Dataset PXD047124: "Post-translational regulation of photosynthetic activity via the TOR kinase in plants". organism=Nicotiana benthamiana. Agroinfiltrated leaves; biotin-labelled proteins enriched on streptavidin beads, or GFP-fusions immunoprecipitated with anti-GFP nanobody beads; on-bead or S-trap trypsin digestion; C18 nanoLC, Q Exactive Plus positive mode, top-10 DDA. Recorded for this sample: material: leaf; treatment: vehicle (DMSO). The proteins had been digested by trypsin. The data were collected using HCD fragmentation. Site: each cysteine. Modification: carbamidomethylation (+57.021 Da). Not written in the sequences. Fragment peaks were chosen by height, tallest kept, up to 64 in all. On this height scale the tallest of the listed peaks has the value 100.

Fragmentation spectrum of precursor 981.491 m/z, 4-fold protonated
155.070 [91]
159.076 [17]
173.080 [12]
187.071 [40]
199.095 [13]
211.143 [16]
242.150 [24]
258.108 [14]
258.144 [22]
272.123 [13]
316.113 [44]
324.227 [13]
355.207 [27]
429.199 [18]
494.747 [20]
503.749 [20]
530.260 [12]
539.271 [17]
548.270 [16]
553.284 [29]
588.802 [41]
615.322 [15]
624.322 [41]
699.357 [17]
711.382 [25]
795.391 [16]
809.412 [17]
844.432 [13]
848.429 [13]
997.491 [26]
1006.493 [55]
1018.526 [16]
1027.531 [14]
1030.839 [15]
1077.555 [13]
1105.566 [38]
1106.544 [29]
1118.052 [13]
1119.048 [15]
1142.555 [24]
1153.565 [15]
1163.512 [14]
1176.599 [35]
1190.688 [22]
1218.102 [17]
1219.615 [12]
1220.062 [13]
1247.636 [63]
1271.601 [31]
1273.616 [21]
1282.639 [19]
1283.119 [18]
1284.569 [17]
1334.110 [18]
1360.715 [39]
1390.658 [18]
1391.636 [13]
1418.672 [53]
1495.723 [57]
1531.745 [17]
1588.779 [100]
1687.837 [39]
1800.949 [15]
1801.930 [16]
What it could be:
1. TDLRFQSSAVAALQEAAEAYLVGLFEDTNLCAIHAK	90%
Theoretical neutral mass: 3921.9571 Da
Share of listed intensity explained: 58%
Order taken from the database: T1-S7, S8-A9, A17-Y20, T28-L30, C31-I33, H34-K36
Ions assigned:
y3: 355.207
y6: 699.357
y9: 1027.531
y10: 1142.555
y11: 1271.601
y12: 1418.672
y13: 1531.745
y14: 1588.779
y14+++: 530.260
y15: 1687.837
y15++: 844.432
y16: 1800.949
y20++: 1118.052
y21++: 1153.565
y22++: 1218.102
b7: 848.429
b9: 1006.493
b9++: 503.749
b10: 1105.566
b10++: 553.284
b11: 1176.599
b11++: 588.802
b12: 1247.636
b12++: 624.322
b13: 1360.715
b15++: 809.412
y23-NH3++: 1273.616
b5-H2O: 615.322
b9-H2O++: 494.747
internal SA: 159.076
internal LQ: 242.150
internal QE: 258.108
internal SAV: 258.144
internal EAA: 272.123